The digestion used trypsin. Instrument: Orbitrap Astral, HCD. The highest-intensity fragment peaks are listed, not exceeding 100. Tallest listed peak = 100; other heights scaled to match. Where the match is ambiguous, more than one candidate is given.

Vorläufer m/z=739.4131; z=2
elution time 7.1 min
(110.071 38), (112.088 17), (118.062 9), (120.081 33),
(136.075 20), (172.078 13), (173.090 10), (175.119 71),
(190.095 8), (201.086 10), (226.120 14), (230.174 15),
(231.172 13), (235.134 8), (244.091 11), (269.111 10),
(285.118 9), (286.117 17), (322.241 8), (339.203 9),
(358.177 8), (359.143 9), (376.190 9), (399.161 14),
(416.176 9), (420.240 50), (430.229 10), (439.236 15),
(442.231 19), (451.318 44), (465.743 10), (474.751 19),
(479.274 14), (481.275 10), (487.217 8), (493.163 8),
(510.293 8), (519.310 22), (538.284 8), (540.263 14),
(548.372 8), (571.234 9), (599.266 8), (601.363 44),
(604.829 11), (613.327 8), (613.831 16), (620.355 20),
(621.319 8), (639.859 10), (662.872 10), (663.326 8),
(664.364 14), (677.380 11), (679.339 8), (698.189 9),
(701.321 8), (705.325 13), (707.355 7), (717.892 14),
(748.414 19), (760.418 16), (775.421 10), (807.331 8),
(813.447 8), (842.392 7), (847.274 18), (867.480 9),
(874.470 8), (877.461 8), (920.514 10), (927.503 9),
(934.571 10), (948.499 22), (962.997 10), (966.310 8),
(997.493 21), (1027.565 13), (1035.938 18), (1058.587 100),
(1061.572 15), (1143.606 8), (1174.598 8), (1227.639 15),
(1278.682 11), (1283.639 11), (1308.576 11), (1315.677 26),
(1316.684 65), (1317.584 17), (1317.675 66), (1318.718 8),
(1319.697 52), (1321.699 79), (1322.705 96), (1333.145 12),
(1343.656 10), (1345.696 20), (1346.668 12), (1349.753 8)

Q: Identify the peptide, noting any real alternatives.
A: (tmtpro)-DVTGAEALLER
ID confidence: almost certain, 99%

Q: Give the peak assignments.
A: {"imm. R-17": 112.088, "y1": 175.119, "b1": 420.240, "b2": 519.310, "y5": 601.363, "b3": 620.355, "b4": 677.380, "b5": 748.414, "b6": 877.461, "b7": 948.499, "y10": 1058.587, "b8": 1061.572}

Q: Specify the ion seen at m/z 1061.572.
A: The signal at m/z 1061.572 corresponds to b8, namely the first 8 residues (DVTGAEAL), charge 1+.

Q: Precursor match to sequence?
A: Theoretical m/z 739.4127; mass error +0.5 ppm.

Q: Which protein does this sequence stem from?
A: Spectrin alpha chain, non-erythrocytic 1 (SPTAN1, Q13813), residues 1370 to 1380.

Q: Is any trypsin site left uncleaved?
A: Count: 0.